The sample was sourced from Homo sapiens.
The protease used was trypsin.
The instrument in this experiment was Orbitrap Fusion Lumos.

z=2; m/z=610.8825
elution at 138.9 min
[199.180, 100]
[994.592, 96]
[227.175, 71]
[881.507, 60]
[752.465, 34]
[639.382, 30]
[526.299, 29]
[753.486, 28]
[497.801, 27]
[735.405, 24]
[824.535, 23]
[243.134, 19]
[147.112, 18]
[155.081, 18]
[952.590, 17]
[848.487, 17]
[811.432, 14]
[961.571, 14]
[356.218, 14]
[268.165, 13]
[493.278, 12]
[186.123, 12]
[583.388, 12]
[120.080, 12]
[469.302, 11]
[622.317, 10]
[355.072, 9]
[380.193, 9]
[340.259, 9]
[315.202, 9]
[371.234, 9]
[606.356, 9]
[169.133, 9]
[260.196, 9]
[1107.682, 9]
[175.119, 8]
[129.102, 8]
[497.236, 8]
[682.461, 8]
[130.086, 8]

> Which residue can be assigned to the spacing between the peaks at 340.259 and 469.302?
Observed difference: 129.043. Matching residue: glutamate (E). Residue mass: 129.043.

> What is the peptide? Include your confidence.
LLLEILHEIK
P(correct): 0.99

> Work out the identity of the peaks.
{"199.18": "a2", "994.59": "y8", "227.18": "b2", "881.51": "y7", "752.47": "y6", "639.38": "y5", "526.30": "y4", "497.80": "y8(2+)", "243.13": "int LE", "147.11": "y1", "961.57": "b8", "356.22": "int LLE", "493.28": "int EILH", "469.30": "b4", "380.19": "int LHE", "340.26": "b3", "260.20": "y2", "1107.68": "y9", "129.10": "y1-H2O", "130.09": "y1-NH3"}

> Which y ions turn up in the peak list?
y1, y2, y4, y5, y6, y7, y8 and y9.

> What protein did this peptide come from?
ERO1-like protein alpha (ERO1A, Q96HE7), residues 343 to 352.

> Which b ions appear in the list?
b2, b3, b4 and b8.